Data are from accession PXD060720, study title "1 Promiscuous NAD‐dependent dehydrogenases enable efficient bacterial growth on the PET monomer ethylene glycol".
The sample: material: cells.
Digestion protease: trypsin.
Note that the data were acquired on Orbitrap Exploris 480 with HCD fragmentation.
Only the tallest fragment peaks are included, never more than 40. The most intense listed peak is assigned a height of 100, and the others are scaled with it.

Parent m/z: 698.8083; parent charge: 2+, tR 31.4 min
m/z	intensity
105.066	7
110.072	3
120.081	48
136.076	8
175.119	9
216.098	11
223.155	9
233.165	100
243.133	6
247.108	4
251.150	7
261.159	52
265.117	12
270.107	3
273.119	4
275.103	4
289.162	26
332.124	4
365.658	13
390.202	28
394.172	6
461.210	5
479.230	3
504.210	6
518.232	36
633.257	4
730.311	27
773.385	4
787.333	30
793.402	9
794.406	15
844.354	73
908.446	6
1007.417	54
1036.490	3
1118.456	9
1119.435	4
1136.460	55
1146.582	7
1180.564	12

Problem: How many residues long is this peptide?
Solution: 14 residues in total.

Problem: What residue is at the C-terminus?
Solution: Arginine, i.e. R.

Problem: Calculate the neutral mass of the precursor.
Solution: Applying (m/z − 1.00728) × 2 yields 1395.602 Da.

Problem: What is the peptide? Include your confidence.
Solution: FIEYGGPDGGDGGR (very strong)

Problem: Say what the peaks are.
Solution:
120.081,imm. F
136.076,imm. Y
175.119,y1
233.165,a2
243.133,internal IE
261.159,b2
270.107,internal GPD
289.162,y3
365.658,y8++
390.202,b3
394.172,y9++
461.210,y5
504.210,y11++
518.232,y6
633.257,y7
730.311,y8
787.333,y9
844.354,y10
1007.417,y11
1118.456,y12-H2O
1119.435,y12-NH3
1136.460,y12

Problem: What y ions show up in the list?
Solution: y1, y3, y5, y6, y7, y8, y9, y10, y11 and y12.